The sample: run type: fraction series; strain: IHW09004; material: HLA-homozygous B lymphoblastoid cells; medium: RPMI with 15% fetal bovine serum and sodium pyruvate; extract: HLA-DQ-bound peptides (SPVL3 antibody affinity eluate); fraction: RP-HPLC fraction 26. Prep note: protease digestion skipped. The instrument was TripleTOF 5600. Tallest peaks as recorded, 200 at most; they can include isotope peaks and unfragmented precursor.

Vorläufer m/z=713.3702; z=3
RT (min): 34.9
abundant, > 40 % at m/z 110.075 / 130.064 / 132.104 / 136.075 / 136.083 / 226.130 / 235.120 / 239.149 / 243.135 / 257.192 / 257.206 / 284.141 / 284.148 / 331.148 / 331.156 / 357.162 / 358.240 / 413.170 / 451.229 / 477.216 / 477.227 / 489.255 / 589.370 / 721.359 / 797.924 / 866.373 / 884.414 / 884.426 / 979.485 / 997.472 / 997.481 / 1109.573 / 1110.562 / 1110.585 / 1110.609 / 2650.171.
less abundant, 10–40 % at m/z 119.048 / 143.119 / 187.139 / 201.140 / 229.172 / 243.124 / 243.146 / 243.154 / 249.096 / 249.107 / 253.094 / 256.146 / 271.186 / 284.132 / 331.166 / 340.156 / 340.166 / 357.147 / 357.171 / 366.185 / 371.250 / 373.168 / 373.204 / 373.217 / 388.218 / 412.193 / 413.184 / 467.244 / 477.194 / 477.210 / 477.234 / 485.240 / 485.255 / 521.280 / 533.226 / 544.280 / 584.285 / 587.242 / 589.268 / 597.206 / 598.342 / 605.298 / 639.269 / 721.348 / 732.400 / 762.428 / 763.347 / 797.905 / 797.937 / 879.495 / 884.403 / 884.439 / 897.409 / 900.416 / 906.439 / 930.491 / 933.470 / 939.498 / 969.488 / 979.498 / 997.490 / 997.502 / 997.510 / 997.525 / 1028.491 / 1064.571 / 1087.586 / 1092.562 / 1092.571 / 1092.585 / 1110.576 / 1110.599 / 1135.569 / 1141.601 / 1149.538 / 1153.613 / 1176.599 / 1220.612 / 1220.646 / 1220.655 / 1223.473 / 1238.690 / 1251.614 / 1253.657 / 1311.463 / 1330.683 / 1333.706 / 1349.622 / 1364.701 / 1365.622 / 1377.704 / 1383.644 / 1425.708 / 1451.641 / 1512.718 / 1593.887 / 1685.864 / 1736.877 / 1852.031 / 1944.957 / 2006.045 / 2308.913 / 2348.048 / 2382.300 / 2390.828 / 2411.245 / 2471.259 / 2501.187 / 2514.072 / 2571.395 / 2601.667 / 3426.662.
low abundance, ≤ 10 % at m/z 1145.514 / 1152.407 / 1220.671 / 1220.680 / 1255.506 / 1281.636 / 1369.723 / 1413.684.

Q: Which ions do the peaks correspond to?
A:
* 132.10 = y1 +L
* 544.28 = y4 +PWE
* 900.42 = y7 +PQM
* 1028.49 = y8 +K
* 1141.60 = y9 +L
* 235.12 = b2 +HP
* 477.22 = b4 +NQ
* 721.35 = b6 +PF
* 884.40 = b7 +Y
* 997.49 = b8 +I
* 1110.56 = b9 +L
* 1238.69 = b10 +K
* 732.40 = b12^2+ +PQ
* 797.91 = b13^2+ +M
* 939.50 = b15^2+ +PW
* 243.14 = y2-H2O
* 331.15 = b3-H2O
* 866.37 = b7-H2O
* 979.49 = b8-H2O
* 1092.56 = b9-H2O
* 1220.61 = b10-H2O
* 930.49 = b15-H2O^2+
* 110.08 = a1
* 969.49 = a8
* 340.17 = int PNQ
* 357.16 = int PQM
* 413.18 = int PWE
* 485.26 = int KPQM
* 521.28 = int PFYI
* 584.29 = int PNQPF
* 136.08 = immonium Y

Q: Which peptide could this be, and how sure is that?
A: HPNQPFYILKPQMPWEL (confidence 0.99)